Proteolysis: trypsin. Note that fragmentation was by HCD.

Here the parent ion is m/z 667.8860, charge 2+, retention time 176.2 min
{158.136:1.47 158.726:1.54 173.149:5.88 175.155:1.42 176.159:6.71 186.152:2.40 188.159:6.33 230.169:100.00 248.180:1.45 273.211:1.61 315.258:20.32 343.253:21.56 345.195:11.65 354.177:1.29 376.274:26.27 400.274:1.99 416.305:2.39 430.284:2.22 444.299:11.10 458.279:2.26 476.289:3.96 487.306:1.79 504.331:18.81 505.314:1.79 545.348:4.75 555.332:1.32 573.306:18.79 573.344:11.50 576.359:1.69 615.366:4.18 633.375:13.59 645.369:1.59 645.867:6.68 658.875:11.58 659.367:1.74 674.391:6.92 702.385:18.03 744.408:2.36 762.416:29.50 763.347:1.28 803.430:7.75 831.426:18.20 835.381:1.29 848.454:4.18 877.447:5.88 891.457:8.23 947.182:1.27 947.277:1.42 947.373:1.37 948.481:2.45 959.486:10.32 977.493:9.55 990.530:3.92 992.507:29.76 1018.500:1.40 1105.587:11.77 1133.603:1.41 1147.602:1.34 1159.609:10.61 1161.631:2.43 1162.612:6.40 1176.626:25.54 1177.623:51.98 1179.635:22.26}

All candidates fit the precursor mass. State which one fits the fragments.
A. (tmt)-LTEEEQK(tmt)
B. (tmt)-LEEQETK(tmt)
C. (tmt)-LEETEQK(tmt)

Answer: A

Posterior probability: 0.90
Peak annotations: 376.274 is y1 | 504.331 is y2 | 633.375 is y3 | 762.416 is y4 | 891.457 is y5 | 992.507 is y6 | 343.253 is b1 | 444.299 is b2 | 573.344 is b3 | 702.385 is b4 | 831.426 is b5 | 959.486 is b6 | 487.306 is y2-NH3 | 615.366 is y3-H2O | 744.408 is y4-H2O | 555.332 is b3-H2O | 315.258 is a1 | 416.305 is a2 | 545.348 is a3 | 674.391 is a4 | 803.430 is a5 | 658.875 is prec-H2O(2+) | 659.367 is prec-NH3(2+) | 230.169 is tag ion